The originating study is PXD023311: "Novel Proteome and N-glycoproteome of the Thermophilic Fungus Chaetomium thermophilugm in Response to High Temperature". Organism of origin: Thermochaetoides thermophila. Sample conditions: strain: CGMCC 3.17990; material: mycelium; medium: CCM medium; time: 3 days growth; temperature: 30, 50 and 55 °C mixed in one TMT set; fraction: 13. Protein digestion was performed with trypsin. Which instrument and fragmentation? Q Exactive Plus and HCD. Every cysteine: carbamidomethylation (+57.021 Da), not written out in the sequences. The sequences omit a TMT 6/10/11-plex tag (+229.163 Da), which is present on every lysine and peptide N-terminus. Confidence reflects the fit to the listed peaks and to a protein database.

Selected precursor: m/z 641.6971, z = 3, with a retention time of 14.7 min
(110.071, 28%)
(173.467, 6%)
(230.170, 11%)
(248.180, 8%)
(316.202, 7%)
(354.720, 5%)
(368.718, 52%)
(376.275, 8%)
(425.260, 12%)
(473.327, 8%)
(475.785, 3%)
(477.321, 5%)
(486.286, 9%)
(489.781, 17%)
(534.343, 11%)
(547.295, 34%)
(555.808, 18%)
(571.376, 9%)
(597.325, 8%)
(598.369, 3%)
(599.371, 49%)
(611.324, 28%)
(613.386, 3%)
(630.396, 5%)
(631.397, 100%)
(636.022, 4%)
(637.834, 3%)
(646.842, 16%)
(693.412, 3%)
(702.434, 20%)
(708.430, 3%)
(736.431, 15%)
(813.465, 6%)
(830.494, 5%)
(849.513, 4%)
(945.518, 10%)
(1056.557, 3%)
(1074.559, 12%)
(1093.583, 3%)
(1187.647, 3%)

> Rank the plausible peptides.
GAAGIHIEDQAPGTK
Confidence in the match: 90%
Competing matches: none in contention

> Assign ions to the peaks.
376.275 → y(1)
477.321 → y(2)
534.343 → y(3)
631.397 → y(4)
316.202 → y(4)²⁺
702.434 → y(5)
830.494 → y(6)
945.518 → y(7)
1074.559 → y(8)
1187.647 → y(9)
486.286 → b(4)
599.371 → b(5)
736.431 → b(6)
368.718 → b(6)²⁺
849.513 → b(7)
425.260 → b(7)²⁺
489.781 → b(8)²⁺
1093.583 → b(9)
547.295 → b(9)²⁺
611.324 → b(10)²⁺
646.842 → b(11)²⁺
613.386 → y(4)-H2O
813.465 → y(6)-NH3
1056.557 → y(8)-H2O
637.834 → b(11)-H2O²⁺
571.376 → a(5)
708.430 → a(6)
636.022 → precursor-NH3³⁺
110.071 → immonium H
230.170 → tag ion

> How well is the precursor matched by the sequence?
With a calculated m/z of 641.6948, the error comes to +3.5 ppm.